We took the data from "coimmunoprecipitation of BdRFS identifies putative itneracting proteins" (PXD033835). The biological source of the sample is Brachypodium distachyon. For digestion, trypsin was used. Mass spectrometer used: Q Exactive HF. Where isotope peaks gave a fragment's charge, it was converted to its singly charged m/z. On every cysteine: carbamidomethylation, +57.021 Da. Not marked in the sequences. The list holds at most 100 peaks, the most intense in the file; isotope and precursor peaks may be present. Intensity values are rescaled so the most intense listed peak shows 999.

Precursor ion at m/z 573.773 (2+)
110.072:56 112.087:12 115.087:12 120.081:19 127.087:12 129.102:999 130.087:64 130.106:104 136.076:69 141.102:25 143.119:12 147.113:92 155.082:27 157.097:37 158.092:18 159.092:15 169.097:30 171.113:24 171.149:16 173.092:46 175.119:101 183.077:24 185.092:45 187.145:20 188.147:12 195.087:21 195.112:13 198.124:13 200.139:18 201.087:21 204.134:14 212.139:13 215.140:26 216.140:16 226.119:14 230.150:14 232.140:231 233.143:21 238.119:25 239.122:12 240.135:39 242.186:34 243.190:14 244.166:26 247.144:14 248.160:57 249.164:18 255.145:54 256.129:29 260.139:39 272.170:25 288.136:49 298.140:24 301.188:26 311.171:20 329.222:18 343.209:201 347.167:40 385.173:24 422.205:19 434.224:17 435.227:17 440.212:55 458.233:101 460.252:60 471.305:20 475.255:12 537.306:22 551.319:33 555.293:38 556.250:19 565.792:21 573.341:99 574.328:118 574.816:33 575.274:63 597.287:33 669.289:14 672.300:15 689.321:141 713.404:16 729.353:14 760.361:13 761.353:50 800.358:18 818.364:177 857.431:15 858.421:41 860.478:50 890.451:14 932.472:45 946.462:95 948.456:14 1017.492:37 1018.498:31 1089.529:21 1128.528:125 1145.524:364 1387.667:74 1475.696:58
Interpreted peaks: imm. R-NH3 112.087; y(1)-NH3 158.092; a(2) 173.092; y(1) 175.119; b(2)-H2O 183.077; b(2) 201.087; y(2) 232.140; y(2) M+1 233.143; a(3) 301.188; b(3)-H2O 311.171; y(3) 347.167; b(4)-H2O 440.212; y(4) 460.252; b(6)-H2O 669.289; y(6)-NH3 672.300; y(6) 689.321; y(7)-H2O 800.358; y(7) 818.364; y(8) 946.462; y(9) 1017.492; y(9) M+1 1018.498
First choice: EAKENDIDGR (99%)
PTMs: none
Molecular formula: C45H75N15O20
Theoretical neutral mass: 1145.5313 Da
Matched intensity: 23%
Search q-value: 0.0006
Taxon: Brachypodium distachyon
Precursor neutral mass: 1145.531 Da
Termini: one end was not made by the enzyme
Stretches of unproven order: N5-D6